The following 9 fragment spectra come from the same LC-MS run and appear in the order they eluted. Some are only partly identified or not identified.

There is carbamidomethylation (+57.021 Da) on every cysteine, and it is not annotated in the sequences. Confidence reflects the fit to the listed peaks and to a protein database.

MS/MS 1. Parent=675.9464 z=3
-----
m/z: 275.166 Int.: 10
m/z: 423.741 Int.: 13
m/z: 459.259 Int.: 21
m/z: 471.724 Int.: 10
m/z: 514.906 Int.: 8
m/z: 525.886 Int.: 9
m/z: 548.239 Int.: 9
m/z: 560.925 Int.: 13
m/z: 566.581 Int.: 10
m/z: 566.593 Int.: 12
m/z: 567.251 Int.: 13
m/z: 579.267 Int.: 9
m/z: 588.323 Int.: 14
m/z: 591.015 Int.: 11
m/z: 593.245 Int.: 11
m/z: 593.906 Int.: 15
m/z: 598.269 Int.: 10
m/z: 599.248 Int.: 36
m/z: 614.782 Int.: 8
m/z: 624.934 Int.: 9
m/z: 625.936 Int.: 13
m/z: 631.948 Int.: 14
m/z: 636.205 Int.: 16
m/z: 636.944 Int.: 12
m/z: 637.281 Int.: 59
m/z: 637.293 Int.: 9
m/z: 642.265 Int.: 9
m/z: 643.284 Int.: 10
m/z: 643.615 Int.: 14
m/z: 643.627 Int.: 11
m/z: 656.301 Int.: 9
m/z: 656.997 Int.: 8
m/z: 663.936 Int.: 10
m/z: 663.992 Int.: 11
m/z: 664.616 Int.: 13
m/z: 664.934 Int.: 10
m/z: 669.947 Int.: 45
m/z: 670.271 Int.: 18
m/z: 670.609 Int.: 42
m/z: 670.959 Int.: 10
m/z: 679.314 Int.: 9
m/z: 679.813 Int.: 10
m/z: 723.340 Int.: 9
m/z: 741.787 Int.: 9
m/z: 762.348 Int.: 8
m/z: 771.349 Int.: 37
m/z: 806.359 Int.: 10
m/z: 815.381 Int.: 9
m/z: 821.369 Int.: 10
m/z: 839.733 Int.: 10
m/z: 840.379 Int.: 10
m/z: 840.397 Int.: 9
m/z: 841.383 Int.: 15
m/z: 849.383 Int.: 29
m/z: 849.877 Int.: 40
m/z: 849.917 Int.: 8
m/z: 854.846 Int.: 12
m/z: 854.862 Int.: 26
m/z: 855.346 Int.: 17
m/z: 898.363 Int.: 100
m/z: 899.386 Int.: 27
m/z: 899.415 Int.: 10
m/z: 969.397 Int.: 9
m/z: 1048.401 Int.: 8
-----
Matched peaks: {"y2": 275.166, "y4": 459.259, "y8++": 471.724, "y10++": 579.267, "y11++": 614.782, "y12++": 679.314, "y14++": 771.349, "y15++": 854.846, "y16++": 898.363, "y16+++": 599.248, "y14-H2O++": 762.348, "y16-H3PO4++": 849.383, "parent-H3PO4+++": 643.284, "parent-H2O+++": 669.947, "parent-NH3+++": 670.271, "parent-H3PO4+++ M+1": 643.615, "parent-NH3+++ M+1": 670.609, "y12++ M+1": 679.813, "y15++ M+1": 855.346}
First choice: TESS(+79.97)PSEASQHSMQSPQK
Estimated confidence: high, 90%
Chemical formula: C77H125N24O36PS; Matched intensity: 43%

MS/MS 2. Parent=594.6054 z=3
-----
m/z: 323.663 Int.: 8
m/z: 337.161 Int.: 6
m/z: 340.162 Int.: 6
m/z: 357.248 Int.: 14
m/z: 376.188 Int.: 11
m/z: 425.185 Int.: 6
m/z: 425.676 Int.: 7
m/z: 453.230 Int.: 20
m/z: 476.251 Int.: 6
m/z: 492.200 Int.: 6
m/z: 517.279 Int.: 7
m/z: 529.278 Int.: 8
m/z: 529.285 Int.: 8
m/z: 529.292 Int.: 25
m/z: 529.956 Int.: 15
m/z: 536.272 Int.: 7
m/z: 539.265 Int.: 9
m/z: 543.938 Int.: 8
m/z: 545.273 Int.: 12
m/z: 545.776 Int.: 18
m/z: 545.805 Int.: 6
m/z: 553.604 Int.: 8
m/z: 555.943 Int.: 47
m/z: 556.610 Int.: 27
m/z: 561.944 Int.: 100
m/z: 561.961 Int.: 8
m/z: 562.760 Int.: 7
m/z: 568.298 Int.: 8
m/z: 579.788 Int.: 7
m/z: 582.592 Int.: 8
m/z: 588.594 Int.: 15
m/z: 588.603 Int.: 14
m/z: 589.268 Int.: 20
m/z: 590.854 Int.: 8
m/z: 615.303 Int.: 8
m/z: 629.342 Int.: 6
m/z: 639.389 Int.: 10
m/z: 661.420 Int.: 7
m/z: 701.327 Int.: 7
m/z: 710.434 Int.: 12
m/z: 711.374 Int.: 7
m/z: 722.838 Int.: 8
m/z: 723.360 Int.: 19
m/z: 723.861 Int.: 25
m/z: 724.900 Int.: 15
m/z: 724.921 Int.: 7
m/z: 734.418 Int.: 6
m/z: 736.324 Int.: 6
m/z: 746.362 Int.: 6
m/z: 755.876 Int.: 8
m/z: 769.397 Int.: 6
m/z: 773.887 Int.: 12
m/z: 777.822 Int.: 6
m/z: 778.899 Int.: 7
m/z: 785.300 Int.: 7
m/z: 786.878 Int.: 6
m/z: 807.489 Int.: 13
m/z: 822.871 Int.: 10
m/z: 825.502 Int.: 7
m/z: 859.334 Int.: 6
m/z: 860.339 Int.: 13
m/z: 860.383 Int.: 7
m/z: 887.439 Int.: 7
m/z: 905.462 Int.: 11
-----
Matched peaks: {"y3": 357.248, "y8": 905.462, "y8++": 453.230, "y10++": 545.273, "y15++": 822.871, "b3": 340.162, "y6-H3PO4": 639.389, "y7-H3PO4": 710.434, "y8-H3PO4": 807.489, "y8-H2O": 887.439, "y10-H2O++": 536.272, "y11-H3PO4++": 579.788, "y14-H3PO4++": 723.360, "y15-H3PO4++": 773.887, "b8-H2O": 859.334, "parent-H3PO4+++": 561.944, "parent-H2O+++": 588.603, "y14-H3PO4++ M+1": 723.861}
First choice: HTTSVS(+79.97)PSPAGRS(+79.97)PLK
Estimated confidence: low, 60%
Other candidates: HTTSVSPS(+79.97)PAGRS(+79.97)PLK, very low, 35%
The peaks do not settle the modification site.

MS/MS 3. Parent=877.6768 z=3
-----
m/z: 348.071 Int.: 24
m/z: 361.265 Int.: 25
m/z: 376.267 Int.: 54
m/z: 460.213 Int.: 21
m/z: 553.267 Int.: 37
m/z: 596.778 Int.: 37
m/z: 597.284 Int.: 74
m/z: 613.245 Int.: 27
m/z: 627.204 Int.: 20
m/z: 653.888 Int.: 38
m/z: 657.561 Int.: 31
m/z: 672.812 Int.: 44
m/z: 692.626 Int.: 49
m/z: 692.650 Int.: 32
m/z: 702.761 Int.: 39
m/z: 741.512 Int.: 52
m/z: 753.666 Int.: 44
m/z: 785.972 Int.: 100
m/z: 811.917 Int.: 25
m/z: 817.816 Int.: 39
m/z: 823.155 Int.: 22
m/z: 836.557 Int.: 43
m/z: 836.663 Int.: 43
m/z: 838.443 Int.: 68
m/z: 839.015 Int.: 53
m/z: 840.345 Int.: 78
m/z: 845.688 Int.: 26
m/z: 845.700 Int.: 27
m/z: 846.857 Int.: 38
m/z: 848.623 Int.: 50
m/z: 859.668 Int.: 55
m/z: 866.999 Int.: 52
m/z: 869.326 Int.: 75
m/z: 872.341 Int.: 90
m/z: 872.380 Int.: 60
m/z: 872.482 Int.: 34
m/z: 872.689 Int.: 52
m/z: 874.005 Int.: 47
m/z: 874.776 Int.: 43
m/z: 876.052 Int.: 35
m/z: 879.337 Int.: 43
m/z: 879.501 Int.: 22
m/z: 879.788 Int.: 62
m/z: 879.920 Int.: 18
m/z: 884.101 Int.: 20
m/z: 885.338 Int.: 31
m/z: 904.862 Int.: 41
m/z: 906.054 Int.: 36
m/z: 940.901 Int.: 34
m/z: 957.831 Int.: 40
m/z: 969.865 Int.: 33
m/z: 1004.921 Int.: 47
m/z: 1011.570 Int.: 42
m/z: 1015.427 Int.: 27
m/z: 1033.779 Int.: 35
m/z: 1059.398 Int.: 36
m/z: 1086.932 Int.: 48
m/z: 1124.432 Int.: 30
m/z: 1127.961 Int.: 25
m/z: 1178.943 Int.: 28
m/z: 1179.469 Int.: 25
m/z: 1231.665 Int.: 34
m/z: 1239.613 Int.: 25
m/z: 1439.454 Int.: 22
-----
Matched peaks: none made
First choice: none found

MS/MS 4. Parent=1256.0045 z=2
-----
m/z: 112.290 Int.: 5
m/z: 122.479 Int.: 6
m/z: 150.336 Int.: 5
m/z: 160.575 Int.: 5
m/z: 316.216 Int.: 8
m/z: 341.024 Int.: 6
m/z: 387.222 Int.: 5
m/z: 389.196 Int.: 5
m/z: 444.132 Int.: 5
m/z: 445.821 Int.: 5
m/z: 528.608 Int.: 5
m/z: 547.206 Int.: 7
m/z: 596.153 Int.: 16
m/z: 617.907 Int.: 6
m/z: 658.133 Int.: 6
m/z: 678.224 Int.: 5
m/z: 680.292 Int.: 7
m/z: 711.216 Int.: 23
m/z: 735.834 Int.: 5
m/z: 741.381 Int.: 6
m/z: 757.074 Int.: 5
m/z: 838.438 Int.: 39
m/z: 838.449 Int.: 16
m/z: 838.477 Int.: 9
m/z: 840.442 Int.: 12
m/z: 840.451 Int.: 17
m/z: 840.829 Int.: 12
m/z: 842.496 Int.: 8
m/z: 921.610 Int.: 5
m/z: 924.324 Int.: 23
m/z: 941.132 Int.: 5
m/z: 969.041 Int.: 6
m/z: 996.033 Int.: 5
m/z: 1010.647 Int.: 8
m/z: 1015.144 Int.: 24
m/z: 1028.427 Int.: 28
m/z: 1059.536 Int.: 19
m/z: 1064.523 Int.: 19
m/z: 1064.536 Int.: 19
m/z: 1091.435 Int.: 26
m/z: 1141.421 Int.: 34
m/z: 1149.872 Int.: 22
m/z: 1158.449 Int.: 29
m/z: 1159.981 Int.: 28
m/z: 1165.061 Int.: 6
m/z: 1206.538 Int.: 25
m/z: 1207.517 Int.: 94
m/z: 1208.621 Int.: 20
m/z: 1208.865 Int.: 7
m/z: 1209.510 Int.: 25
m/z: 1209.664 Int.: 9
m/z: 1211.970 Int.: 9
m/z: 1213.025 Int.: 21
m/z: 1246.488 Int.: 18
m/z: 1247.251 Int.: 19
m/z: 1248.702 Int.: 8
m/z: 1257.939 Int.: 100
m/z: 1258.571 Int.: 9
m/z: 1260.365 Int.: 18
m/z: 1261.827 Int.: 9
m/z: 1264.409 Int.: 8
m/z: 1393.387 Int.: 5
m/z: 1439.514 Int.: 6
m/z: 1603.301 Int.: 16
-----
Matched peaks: none made
First choice: unassigned

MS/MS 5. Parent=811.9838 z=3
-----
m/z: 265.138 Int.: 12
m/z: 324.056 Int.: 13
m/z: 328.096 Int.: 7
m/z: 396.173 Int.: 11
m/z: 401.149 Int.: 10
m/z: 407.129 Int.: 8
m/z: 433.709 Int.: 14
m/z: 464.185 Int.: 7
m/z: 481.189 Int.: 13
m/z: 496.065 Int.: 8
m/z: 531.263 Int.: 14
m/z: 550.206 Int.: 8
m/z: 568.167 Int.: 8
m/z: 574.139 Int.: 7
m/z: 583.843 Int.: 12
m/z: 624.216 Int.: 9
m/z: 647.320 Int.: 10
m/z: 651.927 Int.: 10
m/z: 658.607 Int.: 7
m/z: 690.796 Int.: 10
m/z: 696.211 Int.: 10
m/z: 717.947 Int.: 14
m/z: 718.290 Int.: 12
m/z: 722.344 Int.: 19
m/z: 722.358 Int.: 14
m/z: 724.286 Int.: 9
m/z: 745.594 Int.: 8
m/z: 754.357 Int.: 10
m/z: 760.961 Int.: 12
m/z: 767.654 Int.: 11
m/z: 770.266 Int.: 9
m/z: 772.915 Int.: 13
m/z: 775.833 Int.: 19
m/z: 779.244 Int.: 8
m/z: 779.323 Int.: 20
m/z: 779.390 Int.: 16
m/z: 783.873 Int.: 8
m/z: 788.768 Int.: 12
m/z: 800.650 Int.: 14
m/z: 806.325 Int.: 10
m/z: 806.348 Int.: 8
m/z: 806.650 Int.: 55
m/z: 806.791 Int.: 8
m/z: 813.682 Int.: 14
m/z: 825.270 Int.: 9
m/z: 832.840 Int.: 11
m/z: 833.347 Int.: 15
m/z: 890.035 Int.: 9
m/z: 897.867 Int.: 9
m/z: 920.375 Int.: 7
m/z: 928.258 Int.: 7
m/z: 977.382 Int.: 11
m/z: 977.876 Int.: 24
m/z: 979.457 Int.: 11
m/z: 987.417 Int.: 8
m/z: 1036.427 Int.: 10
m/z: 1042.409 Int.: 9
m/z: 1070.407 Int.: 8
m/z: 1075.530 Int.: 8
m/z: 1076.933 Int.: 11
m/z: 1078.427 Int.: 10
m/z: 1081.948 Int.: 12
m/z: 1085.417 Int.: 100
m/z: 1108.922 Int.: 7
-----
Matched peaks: {"y5": 722.344, "y8++": 531.263, "y13++": 832.840, "y15++": 977.382, "y17++": 1085.417, "b4": 481.189, "b6": 770.266, "y17-H3PO4++": 1036.427, "parent-H3PO4+++": 779.323, "y13++ M+1": 833.347, "y15++ M+1": 977.876}
First choice: TYSECEDGTYS(+79.97)PEISWHHR
Estimated confidence: low, 60%
Other candidates: TYSECEDGTY(+79.97)SPEISWHHR, very low, 25%; anything else, very low, 15%
The peaks do not settle the modification site.

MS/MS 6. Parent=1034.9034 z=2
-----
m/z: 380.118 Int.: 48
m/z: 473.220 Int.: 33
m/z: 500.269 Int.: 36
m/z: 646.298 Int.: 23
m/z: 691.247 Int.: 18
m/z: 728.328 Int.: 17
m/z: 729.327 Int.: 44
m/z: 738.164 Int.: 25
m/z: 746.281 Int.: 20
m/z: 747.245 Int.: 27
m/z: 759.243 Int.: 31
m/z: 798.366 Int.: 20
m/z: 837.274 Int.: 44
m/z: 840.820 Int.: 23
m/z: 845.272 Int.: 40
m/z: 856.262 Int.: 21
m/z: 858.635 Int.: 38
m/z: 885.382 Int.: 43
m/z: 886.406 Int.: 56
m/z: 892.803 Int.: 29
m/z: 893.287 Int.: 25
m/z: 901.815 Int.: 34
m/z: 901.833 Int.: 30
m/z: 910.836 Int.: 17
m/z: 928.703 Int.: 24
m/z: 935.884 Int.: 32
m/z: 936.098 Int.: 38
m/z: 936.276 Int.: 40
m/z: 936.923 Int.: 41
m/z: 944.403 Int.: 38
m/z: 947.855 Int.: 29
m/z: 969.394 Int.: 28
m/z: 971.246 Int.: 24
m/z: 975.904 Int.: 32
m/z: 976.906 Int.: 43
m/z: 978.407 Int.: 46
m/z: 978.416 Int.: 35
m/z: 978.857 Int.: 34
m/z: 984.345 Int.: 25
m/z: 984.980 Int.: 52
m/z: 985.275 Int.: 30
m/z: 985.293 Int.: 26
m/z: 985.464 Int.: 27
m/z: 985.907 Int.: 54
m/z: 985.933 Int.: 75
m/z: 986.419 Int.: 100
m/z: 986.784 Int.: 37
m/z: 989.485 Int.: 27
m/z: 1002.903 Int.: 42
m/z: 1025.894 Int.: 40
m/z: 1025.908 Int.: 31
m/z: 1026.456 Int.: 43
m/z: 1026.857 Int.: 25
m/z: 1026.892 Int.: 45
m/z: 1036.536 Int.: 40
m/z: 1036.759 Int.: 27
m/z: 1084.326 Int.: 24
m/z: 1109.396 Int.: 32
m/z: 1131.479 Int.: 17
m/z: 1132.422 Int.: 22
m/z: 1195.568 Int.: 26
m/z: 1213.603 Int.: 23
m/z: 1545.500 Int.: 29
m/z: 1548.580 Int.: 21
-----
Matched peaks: {"y6": 728.328, "y8": 886.406, "y9": 985.464, "y11": 1213.603, "b8": 971.246, "b9": 1084.326, "b17++": 947.855, "y11-H2O": 1195.568, "parent-H3PO4++": 985.907, "parent-CH4SO++": 1002.903, "parent-H2O++": 1025.894}
First choice: S(+79.97)SSM(+15.99)SS(+79.97)IDLVSASDDVHR
Estimated confidence: very low, 20%
Other candidates: S(+79.97)SSM(+15.99)S(+79.97)SIDLVSASDDVHR, very low, 20%; S(+79.97)SS(+79.97)M(+15.99)SSIDLVSASDDVHR, very low, 15%; S(+79.97)S(+79.97)SM(+15.99)SSIDLVSASDDVHR, very low, 10%; anything else, very low, 35%
The peaks do not settle the modification site.

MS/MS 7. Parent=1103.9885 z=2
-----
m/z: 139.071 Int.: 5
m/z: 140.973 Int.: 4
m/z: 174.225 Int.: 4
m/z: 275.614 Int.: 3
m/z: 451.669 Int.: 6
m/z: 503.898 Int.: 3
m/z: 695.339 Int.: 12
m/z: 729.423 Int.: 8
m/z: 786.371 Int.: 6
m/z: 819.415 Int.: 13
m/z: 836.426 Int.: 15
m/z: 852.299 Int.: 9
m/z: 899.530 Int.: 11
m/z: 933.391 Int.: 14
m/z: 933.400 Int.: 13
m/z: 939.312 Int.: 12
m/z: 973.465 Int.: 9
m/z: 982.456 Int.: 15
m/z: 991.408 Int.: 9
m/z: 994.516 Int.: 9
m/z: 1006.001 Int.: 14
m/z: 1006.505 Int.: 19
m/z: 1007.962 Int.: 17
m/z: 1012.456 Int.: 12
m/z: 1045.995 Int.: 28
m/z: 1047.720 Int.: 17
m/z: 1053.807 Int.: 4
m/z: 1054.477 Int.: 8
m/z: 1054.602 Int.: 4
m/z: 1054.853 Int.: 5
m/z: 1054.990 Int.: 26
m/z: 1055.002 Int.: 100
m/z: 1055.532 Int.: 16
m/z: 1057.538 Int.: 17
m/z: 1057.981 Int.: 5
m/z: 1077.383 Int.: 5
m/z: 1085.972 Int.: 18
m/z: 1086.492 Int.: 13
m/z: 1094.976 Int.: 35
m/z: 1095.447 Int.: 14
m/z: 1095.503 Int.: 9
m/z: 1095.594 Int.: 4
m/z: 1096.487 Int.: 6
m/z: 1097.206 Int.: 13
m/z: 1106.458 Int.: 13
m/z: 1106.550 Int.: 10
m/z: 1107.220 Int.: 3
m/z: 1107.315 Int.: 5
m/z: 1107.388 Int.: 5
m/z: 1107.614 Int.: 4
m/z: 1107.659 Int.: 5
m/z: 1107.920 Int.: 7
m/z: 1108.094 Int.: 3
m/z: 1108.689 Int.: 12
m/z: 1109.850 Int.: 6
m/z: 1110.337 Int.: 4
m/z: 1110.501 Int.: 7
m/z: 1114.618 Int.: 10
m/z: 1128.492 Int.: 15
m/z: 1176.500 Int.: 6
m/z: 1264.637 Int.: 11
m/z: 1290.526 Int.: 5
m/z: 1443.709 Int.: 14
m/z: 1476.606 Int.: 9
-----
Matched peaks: {"y7": 852.299, "y8": 939.312, "y11": 1290.526, "y13": 1476.606, "y18++": 933.391, "parent-H3PO4++": 1055.002, "parent-H2O++": 1094.976}
First choice: LIDSSGSASVLTHSSS(+79.97)GNS(+79.97)LK
Estimated confidence: very low, 25%
Other candidates: LIDSSGSASVLTHSS(+79.97)SGNS(+79.97)LK, very low, 20%; LIDSSGSASVLTHSS(+79.97)S(+79.97)GNSLK, very low, 10%; LIDSSGSASVLTHS(+79.97)SSGNS(+79.97)LK, very low, 10%; anything else, very low, 35%
The peaks do not settle the modification site.

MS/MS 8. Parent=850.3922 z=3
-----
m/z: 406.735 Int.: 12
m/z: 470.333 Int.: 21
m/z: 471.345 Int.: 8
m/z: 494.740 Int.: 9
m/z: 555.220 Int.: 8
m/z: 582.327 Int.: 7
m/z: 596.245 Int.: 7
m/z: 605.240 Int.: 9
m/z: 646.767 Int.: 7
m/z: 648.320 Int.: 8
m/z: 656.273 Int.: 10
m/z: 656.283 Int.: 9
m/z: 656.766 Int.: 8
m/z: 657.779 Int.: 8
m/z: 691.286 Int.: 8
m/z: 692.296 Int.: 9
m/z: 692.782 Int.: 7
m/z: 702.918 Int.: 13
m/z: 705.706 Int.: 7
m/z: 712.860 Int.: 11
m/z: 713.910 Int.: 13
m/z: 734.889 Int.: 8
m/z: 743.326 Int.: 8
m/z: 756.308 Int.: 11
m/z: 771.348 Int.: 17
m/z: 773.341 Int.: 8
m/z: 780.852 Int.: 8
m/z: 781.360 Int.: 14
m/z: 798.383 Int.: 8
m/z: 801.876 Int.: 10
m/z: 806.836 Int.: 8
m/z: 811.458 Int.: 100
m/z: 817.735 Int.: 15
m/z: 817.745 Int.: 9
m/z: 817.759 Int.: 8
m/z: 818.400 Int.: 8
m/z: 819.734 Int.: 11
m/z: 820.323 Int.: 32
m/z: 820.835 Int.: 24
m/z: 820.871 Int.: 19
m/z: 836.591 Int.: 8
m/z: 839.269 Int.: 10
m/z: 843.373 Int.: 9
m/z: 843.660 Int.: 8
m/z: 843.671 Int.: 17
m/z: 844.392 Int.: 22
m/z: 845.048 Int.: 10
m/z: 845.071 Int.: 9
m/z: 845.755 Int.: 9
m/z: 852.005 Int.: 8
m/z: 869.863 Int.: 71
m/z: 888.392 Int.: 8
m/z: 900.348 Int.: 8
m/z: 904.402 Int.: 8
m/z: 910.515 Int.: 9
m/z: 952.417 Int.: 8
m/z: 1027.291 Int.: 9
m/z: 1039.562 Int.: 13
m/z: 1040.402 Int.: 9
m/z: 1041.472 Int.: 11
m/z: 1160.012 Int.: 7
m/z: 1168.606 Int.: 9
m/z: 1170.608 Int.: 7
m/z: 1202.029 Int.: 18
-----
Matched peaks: {"y4": 470.333, "y7": 811.458, "y8": 910.515, "y9": 1039.562, "y10": 1168.606, "b8": 798.383, "b11++": 605.240, "b13++": 691.286, "b15++": 820.323, "b16++": 869.863, "b22++": 1202.029, "y13-NH3++": 712.860, "b8-NH3": 781.360, "b11-H2O++": 596.245, "b12-H2O++": 646.767, "b15-H3PO4++": 771.348, "b16-H3PO4++": 820.871, "parent-H3PO4+++": 817.735, "parent-H2O+++": 844.392}
First choice: KVSGDSSHT(+79.97)ETTAEEVPEDPLLK
Estimated confidence: very low, 20%
Other candidates: KVS(+79.97)GDSSHTETTAEEVPEDPLLK, very low, 15%; KVSGDSS(+79.97)HTETTAEEVPEDPLLK, very low, 15%; KVSGDSSHTET(+79.97)TAEEVPEDPLLK, very low, 15%; anything else, very low, 35%
The peaks do not settle the modification site.

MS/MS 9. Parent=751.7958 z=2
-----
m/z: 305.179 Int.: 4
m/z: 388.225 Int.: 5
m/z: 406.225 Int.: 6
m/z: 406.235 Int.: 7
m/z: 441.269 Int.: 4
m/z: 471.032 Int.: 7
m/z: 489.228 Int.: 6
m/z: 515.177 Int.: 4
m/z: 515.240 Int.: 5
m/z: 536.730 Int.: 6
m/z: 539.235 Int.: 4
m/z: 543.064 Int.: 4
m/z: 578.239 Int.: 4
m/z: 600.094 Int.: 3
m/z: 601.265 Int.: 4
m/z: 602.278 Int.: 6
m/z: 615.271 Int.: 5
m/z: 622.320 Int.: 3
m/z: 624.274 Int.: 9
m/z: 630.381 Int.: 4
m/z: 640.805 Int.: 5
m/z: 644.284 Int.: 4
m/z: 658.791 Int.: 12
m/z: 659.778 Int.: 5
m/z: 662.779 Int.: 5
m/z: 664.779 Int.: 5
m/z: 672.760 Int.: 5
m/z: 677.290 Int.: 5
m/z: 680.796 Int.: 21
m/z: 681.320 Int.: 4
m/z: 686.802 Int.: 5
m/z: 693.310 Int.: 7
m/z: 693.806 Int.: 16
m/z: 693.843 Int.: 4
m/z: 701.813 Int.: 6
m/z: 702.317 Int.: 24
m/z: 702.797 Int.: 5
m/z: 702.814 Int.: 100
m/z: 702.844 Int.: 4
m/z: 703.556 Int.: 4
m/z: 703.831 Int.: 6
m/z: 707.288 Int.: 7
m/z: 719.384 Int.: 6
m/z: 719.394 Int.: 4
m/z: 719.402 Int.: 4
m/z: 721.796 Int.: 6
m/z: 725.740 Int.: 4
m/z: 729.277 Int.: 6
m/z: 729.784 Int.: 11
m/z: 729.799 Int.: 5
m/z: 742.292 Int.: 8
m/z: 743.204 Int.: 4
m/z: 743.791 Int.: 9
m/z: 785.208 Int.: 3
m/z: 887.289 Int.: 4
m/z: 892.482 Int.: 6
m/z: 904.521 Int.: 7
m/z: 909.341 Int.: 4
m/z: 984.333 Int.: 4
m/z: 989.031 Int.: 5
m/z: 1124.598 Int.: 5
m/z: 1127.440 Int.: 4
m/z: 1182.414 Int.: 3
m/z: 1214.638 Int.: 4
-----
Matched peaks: {"y4": 406.225, "b6": 729.277, "y4-H2O": 388.225, "b4-H3PO4": 489.228, "parent-H3PO4++": 702.814}
First choice: YEIT(+79.97)AANS(+79.97)SGTTK
Estimated confidence: very low, 25%
Other candidates: YEIT(+79.97)AANSS(+79.97)GTTK, very low, 20%; anything else, low, 55%
The peaks do not settle the modification site.

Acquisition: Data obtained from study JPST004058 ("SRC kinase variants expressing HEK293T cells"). Source organism: Homo sapiens. Experimental condition: strain: HEK293T; material: cell lysate; extract: TiO2 phosphopeptide enrichment; genotype: GFP only (control). The proteins underwent trypsin digestion.